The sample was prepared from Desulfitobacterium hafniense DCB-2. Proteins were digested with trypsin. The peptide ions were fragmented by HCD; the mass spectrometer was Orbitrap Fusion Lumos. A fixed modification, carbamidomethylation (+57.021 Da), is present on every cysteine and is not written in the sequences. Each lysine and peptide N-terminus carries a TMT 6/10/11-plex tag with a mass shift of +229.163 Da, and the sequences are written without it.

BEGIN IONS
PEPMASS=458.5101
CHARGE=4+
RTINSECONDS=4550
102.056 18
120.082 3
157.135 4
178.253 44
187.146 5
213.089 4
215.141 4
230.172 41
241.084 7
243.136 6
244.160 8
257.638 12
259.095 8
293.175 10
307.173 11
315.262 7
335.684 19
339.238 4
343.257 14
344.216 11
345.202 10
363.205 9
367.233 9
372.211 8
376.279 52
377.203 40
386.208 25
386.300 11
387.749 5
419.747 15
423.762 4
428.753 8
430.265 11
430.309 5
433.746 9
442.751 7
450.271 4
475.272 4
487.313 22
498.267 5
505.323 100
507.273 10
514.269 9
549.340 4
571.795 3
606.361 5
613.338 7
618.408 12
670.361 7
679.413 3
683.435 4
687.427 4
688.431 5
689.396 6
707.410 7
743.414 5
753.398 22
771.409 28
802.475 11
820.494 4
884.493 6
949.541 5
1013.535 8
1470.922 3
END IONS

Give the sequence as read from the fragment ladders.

A neutral mass of 1830.011 Da follows from the precursor at m/z 458.5101 with charge 4+.

y ladder, starting at 19.018 for water plus a proton, read from the C-terminus:
y1 376.279: +357.261 = K(+229.16)
y2 505.323: +129.044 = E
y3 618.408: +113.085 = L/I
Delta (MH+ - last y): 1212.61 = a stretch of undetermined residues

b ions read from the N-terminal end; the starting point is a proton (1.007):
b1 367.233: +366.226 = H with the terminal +229.16
b2 514.269: +147.036 = M(+15.99)
b3 613.338: +99.069 = V
b4 670.361: +57.023 = G
b5 771.409: +101.048 = T
b6 884.493: +113.084 = L/I
b7 1013.535: +129.042 = E

b 1013.535 plus y 618.408 differs from the neutral mass plus two protons by 200.08 = a gap that may be A + E (this step gives no order)

The steps fix HM[+15.9949]VGTLE<gap 200.08>LEK, where a mass stands for residues that they leave open. Read L as L or I.

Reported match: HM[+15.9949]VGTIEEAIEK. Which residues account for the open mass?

EA accounts for the 200.08 gap (calc. 200.080).
Calculated mass 1829.996 Da; observed 1830.011 Da.

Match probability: 0.98
Peak labels: 102.056: E immonium; 187.146: int TI-CO; 215.141: int TI; 230.172: whole tag; 241.084: int EE-H2O; 243.136: int IE; 244.160: y2-H2O++; 257.638: b2++; 259.095: int EE; 307.173: b3++; 335.684: b4++; 339.238: a1; 367.233: b1; 376.279: y1; 377.203: b5-H2O++; 386.208: b5++; 433.746: b6-H2O++; 442.751: b6++; 450.271: b2-CH4SO; 487.313: y2-H2O; 498.267: b7-H2O++; 505.323: y2; 507.273: b7++; 514.269: b2; 549.340: b3-CH4SO; 571.795: b8++; 606.361: b4-CH4SO; 613.338: b3; 618.408: y3; 670.361: b4; 707.410: b5-CH4SO; 743.414: a5; 753.398: b5-H2O; 771.409: b5; 820.494: b6-CH4SO; 884.493: b6; 949.541: b7-CH4SO; 1013.535: b7